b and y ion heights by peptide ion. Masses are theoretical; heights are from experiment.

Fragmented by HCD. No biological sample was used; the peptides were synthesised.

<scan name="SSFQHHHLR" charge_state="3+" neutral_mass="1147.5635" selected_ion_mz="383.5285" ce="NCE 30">
<ms2>
<peak MZ="175.0713" abundance="22" assignment="b2"/>
<peak MZ="175.1190" abundance="45" assignment="y1"/>
<peak MZ="213.1346" abundance="18" assignment="y3(2+)"/>
<peak MZ="281.6641" abundance="31" assignment="y4(2+)"/>
<peak MZ="288.2030" abundance="34" assignment="y2"/>
<peak MZ="350.1935" abundance="57" assignment="y5(2+)"/>
<peak MZ="414.2228" abundance="9" assignment="y6(2+)"/>
<peak MZ="425.2619" abundance="73" assignment="y3"/>
<peak MZ="487.7570" abundance="43" assignment="y7(2+)"/>
<peak MZ="531.2730" abundance="41" assignment="y8(2+)"/>
<peak MZ="562.3209" abundance="100" assignment="y4"/>
<peak MZ="699.3798" abundance="58" assignment="y5"/>
<peak MZ="827.4384" abundance="11" assignment="y6"/>
</ms2>
</scan>

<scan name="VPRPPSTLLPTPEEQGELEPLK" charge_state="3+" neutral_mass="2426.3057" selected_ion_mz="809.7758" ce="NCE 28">
<ms2>
<peak MZ="147.1128" abundance="5" assignment="y1"/>
<peak MZ="197.1284" abundance="1" assignment="b2"/>
<peak MZ="260.1969" abundance="1" assignment="y2"/>
<peak MZ="353.2296" abundance="3" assignment="b3"/>
<peak MZ="357.2496" abundance="21" assignment="y3"/>
<peak MZ="368.2110" abundance="2" assignment="b7(2+)"/>
<peak MZ="424.7531" abundance="12" assignment="b8(2+)"/>
<peak MZ="450.2823" abundance="1" assignment="b4"/>
<peak MZ="481.2951" abundance="16" assignment="b9(2+)"/>
<peak MZ="486.2922" abundance="4" assignment="y4"/>
<peak MZ="529.8215" abundance="4" assignment="b10(2+)"/>
<peak MZ="580.3453" abundance="4" assignment="b11(2+)"/>
<peak MZ="599.3763" abundance="4" assignment="y5"/>
<peak MZ="634.8221" abundance="81" assignment="y11(2+)"/>
<peak MZ="685.3459" abundance="4" assignment="y12(2+)"/>
<peak MZ="728.4189" abundance="2" assignment="y6"/>
<peak MZ="733.8723" abundance="32" assignment="y13(2+)"/>
<peak MZ="735.4148" abundance="14" assignment="b7"/>
<peak MZ="757.9143" abundance="1" assignment="b14(2+)"/>
<peak MZ="785.4404" abundance="13" assignment="y7"/>
<peak MZ="790.4143" abundance="6" assignment="y14(2+)"/>
<peak MZ="821.9436" abundance="1" assignment="b15(2+)"/>
<peak MZ="848.4988" abundance="48" assignment="b8"/>
<peak MZ="897.4802" abundance="1" assignment="y16(2+)"/>
<peak MZ="913.4989" abundance="7" assignment="y8"/>
<peak MZ="961.5829" abundance="100" assignment="b9"/>
<peak MZ="971.5176" abundance="1" assignment="b18(2+)"/>
<peak MZ="1036.0389" abundance="2" assignment="b19(2+)"/>
<peak MZ="1042.5415" abundance="13" assignment="y9"/>
<peak MZ="1159.6833" abundance="20" assignment="b11"/>
<peak MZ="1171.5841" abundance="7" assignment="y10"/>
<peak MZ="1268.6368" abundance="49" assignment="y11"/>
<peak MZ="1369.6846" abundance="6" assignment="y12"/>
<peak MZ="1466.7373" abundance="40" assignment="y13"/>
<peak MZ="1579.8214" abundance="1" assignment="y14"/>
</ms2>
</scan>

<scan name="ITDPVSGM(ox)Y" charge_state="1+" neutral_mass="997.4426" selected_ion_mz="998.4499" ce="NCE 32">
<ms2>
<peak MZ="182.0812" abundance="1" assignment="y1"/>
<peak MZ="215.1390" abundance="4" assignment="b2"/>
<peak MZ="329.1166" abundance="30" assignment="y2"/>
<peak MZ="330.1660" abundance="26" assignment="b3"/>
<peak MZ="386.1380" abundance="11" assignment="y3"/>
<peak MZ="427.2187" abundance="28" assignment="b4"/>
<peak MZ="473.1701" abundance="34" assignment="y4"/>
<peak MZ="526.2871" abundance="23" assignment="b5"/>
<peak MZ="572.2385" abundance="5" assignment="y5"/>
<peak MZ="613.3192" abundance="13" assignment="b6"/>
<peak MZ="669.2913" abundance="100" assignment="y6"/>
<peak MZ="670.3406" abundance="13" assignment="b7"/>
<peak MZ="784.3182" abundance="11" assignment="y7"/>
<peak MZ="817.3760" abundance="11" assignment="b8"/>
<peak MZ="885.3658" abundance="1" assignment="y8"/>
</ms2>
</scan>